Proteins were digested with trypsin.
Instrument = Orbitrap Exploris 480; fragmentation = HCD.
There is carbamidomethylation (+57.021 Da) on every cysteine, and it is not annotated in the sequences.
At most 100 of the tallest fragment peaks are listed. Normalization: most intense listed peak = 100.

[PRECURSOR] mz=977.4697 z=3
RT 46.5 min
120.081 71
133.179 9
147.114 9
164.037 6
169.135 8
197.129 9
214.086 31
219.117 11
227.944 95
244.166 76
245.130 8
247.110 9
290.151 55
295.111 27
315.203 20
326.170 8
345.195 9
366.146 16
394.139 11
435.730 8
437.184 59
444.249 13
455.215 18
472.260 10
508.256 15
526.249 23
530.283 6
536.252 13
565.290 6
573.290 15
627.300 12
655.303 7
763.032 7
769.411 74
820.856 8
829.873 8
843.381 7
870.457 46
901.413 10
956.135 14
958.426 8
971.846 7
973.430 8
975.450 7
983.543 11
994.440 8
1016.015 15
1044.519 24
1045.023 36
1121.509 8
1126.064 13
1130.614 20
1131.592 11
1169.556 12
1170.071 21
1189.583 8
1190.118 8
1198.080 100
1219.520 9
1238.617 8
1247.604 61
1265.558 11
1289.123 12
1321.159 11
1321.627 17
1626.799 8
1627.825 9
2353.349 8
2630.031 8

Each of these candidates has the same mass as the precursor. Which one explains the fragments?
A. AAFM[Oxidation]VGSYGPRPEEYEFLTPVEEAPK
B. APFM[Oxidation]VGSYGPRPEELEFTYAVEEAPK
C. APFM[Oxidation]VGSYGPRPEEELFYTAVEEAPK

AAFM[Oxidation]VGSYGPRPEEYEFLTPVEEAPK, listed as A. How many b and y ions match? 20 for A, 5 for B and 5 for C.

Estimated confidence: 0.99
Peaks accounted for: 120.08 immonium F, 147.11 y1, 169.14 internal PV-CO, 197.13 internal PV, 219.12 internal M[Oxidation]V-CO, 244.17 y2, 247.11 internal M[Oxidation]V, 290.15 b3, 295.11 internal FM[Oxidation], 315.20 y3, 326.17 internal PVE, 366.15 internal AFM[Oxidation], 435.73 y8^2, 437.18 b4, 444.25 y4, 455.22 internal PVEE, 508.26 a5, 526.25 internal PVEEA, 536.25 b5, 573.29 y5, 769.41 y7, 843.38 b8, 870.46 y8, 956.14 prec-CH4SO^3, 983.54 y9, 1016.02 y17^2, 1044.52 y18^2, 1045.02 y18^2 13C, 1121.51 b20-NH3^2, 1126.06 y19^2, 1130.61 y10, 1169.56 y20^2, 1189.58 y21-NH3^2, 1198.08 y21^2, 1238.62 y22-H2O^2, 1247.60 y22^2